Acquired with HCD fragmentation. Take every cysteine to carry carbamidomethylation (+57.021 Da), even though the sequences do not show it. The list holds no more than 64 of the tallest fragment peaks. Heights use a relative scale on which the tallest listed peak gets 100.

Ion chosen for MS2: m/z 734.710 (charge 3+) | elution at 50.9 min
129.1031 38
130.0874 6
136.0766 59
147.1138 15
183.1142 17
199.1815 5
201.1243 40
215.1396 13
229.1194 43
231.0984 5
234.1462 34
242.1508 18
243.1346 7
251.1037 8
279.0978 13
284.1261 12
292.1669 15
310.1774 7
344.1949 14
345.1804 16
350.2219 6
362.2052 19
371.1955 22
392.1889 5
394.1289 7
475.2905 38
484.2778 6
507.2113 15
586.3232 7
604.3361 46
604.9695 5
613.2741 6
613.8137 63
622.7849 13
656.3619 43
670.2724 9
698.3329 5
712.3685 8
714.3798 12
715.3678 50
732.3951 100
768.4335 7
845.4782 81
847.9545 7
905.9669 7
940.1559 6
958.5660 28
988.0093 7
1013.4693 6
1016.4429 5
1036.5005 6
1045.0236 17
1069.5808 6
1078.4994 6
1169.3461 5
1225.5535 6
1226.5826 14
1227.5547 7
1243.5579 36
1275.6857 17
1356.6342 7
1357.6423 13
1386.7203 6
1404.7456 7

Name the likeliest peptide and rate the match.
[Carbamyl]-ALDYHRQSTEILQELQSK
Reliability: high, 90%

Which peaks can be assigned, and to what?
{"147.11": "y1 +K", "234.15": "y2 +S", "362.21": "y3 +Q", "475.29": "y4 +L", "604.34": "y5 +E", "732.40": "y6 +Q", "845.48": "y7 +L", "958.57": "y8 +I", "1275.69": "y11 +STE", "988.01": "y16++", "622.78": "b10++", "1357.64": "b11 +I", "129.10": "y1-H2O", "130.09": "y1-NH3", "344.19": "y3-H2O", "345.18": "y3-NH3", "586.32": "y5-H2O", "714.38": "y6-H2O", "715.37": "y6-NH3", "1386.72": "y12-NH3", "1227.55": "b10-NH3", "201.12": "internal LD-CO", "215.14": "internal EI-CO", "229.12": "internal LD", "231.10": "internal TE", "242.15": "internal LQ", "243.13": "internal EI", "251.10": "internal DY-CO", "279.10": "internal DY", "371.20": "internal LQE", "484.28": "internal EILQ", "136.08": "Imm-Y"}

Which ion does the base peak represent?
m/z: 732.3951 | Ion: y6 | Description: the last 6 residues (QELQSK), charge 1+